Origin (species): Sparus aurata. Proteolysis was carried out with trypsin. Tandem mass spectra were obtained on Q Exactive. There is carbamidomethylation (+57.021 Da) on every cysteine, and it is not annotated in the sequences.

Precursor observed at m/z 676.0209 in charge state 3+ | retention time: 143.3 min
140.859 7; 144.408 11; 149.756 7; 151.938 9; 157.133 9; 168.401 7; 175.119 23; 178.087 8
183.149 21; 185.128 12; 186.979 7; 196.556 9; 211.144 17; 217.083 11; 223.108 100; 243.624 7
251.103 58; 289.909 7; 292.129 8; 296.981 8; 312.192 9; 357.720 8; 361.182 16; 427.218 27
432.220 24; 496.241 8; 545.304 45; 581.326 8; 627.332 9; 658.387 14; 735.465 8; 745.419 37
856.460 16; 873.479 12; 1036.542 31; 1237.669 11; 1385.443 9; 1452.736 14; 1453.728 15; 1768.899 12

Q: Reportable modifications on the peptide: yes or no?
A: No reportable modification.

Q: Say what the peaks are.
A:
ion	m/z
int. LA-CO	157.13
y1+	175.12
int. IP-CO	183.15
int. LA	185.13
int. IP	211.14
int. TD	217.08
a2+	223.11
b2+	251.10
int. YQ	292.13
int. PLT	312.19
y3+	361.18
int. PLTD	427.22
y4+	432.22
y5+	545.30
int. PLTDSI	627.33
y6+	658.39
y7+	745.42
y8-NH3+	856.46
y8+	873.48
y9+	1036.54
y13+	1452.74
y13+ 13C	1453.73

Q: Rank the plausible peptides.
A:
1) SYIPLTDSIYQSILAGER 99%

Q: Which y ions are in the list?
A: y1, y3, y4, y5, y6, y7, y8, y9 and y13.

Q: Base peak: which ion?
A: Identity of m/z 223.108: a2+ - the first 2 residues (SY), charge 1+, minus CO.

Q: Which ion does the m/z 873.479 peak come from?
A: That peak, m/z 873.479, is y8+: the last 8 residues (QSILAGER), charge 1+.

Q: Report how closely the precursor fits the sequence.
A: -0.5 ppm, based on a calculated m/z of 676.0212.